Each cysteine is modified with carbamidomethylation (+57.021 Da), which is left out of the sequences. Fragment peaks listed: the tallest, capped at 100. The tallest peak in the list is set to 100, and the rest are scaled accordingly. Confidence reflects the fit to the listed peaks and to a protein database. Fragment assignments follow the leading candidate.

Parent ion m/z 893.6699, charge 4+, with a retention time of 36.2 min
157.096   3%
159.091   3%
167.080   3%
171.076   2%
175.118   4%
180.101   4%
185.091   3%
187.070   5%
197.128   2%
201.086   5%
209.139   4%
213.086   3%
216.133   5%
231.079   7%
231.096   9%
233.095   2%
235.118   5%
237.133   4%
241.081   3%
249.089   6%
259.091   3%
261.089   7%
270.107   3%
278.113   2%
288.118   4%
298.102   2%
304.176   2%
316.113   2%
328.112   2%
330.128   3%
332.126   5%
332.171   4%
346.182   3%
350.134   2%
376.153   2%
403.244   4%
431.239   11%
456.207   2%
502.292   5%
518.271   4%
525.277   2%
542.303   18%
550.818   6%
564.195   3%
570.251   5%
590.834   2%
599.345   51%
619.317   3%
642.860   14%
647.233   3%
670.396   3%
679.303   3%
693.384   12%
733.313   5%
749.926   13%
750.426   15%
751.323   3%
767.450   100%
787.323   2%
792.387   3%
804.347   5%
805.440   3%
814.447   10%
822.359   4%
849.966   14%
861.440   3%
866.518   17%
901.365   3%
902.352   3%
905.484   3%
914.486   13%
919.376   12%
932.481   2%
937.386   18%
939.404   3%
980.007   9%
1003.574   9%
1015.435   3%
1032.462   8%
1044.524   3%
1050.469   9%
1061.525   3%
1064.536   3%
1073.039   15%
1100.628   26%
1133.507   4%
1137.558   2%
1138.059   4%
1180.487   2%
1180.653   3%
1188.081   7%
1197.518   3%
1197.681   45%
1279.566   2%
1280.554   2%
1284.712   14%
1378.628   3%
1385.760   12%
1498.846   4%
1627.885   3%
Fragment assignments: y7 (767.45) | y11^2+ (599.35) | y11 (1197.68) | y10 (1100.63) | b8 (937.39) | y5 (542.30) | y8 (866.52) | y20^2+ (1073.04) | y7-NH3 (750.43) | y16^2+ (849.97) | y12 (1284.71) | y12^2+ (642.86) | y17^2+ (914.49) | y14^2+ (749.93) | y13 (1385.76) | b8-H2O (919.38) | y13^2+ (693.38) | int. PPHV (431.24) | y15^2+ (814.45) | a2 (231.10) | b9 (1050.47) | y9 (1003.57) | y18^2+ (980.01) | b9-H2O (1032.46) | int. EM (261.09) | y22^2+ (1188.08) | int. M(+15.99)T-H2O (231.08) | y10^2+ (550.82) | int. M(+15.99)T (249.09) | b6-H2O (733.31) | b5-H2O (570.25) | int. MEA (332.13) | b7-H2O (804.35) | int. PH (235.12) | int. AD (187.07) | int. SK (216.13) | int. EA (201.09) | y9^2+ (502.29) | b7 (822.36) | y1 (175.12) | y21^2+ isotope (1138.06) | y14 (1498.85) | int. HV (237.13) | int. HV-CO (209.14) | int. PPH (332.17) | b10-CH4SO (1133.51) | int. TEG (288.12) | y22^3+ (792.39) | b6 (751.32) | y15-H2O^2+ (805.44) | b2 (259.09) | y11-NH3 (1180.65) | int. TEG-H2O (270.11) | y17-H2O^2+ (905.48) | int. EAE (330.13) | y15 (1627.89) | int. SP (185.09) | b2-H2O (241.08) | y19^2+ (1044.52) | y3 (346.18) | int. VG (157.10) | y6 (670.40) | int. SP-H2O (167.08) | int. EGE-H2O (298.10) | int. EGE (316.11) | y11-NH3^2+ (590.83) | int. VP (197.13) | int. YAD (350.13) | y5-NH3 (525.28) | y21^2+ (1137.56) | b10-NH3 (1180.49) | int. EM-CO (233.10) | b4-H2O (456.21) | int. DIM(+15.99) (376.15) | int. NY (278.11) | b3-H2O (328.11)
Candidate: EESKNYADIM(+15.99)TEGEMEAELTSPPHVPKPVGNR
Reliability: almost certain
Other contenders: -
Mods: oxidation on M10
Monoisotopic mass: 3570.6607 Da
Precursor mass error: -2.8 ppm
Share of listed intensity explained: 91%
Cleavages seen: 25 of 31
Organism: Flavobacterium johnsoniae
Measured neutral mass: 3570.650 Da
Order not shown by the fragments: S3-Y6, P28-V29, G30-N31

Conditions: Sample organism: Flavobacterium johnsoniae UW101. Digest: trypsin. Analysis was carried out on Orbitrap Fusion Lumos.